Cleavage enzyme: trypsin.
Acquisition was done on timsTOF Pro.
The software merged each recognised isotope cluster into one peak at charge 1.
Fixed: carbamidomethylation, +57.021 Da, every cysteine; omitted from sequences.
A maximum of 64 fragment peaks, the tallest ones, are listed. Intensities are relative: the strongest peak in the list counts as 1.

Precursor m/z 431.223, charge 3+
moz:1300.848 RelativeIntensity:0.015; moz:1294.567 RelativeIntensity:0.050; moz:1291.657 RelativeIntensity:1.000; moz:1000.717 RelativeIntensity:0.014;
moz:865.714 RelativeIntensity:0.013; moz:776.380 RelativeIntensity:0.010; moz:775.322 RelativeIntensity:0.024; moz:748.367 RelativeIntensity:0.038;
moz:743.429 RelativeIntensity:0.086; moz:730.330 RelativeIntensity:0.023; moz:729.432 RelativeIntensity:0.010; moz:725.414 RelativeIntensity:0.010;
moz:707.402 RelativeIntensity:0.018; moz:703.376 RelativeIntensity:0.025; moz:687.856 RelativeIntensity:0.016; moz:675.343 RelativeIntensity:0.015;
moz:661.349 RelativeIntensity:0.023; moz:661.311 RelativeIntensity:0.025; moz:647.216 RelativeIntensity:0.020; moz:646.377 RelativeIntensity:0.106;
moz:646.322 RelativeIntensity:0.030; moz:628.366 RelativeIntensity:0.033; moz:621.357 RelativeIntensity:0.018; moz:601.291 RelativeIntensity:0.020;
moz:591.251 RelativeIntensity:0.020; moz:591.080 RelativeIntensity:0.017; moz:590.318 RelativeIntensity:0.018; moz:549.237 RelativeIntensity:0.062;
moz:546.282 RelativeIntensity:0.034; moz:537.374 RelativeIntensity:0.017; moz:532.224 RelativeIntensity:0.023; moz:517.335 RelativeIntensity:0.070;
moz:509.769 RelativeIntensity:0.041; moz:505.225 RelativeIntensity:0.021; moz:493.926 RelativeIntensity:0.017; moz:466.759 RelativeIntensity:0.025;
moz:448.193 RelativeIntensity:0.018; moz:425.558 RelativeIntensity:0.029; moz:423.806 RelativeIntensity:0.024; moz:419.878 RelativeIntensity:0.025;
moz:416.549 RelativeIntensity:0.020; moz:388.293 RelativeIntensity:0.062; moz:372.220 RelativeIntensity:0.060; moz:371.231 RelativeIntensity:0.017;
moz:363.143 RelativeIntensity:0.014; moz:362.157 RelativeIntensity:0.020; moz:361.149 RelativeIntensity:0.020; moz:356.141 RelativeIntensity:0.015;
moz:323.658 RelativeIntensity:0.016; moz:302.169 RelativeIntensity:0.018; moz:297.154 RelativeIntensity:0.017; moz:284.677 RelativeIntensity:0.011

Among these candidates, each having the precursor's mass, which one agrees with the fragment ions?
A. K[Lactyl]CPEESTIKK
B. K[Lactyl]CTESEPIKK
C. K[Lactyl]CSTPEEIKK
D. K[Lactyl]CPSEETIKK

C: K[Lactyl]CSTPEEIKK.

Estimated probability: 90%
Matched peaks: b2 at 361.15; EIK internal at 371.23; y6^2 at 372.22; y3 at 388.29; b3 at 448.19; y4 at 517.34; y9^2 at 546.28; b4 at 549.24; y5-H2O at 628.37; y5 at 646.38; y6-H2O at 725.41; y6 at 743.43; b6 at 775.32; parent at 1291.66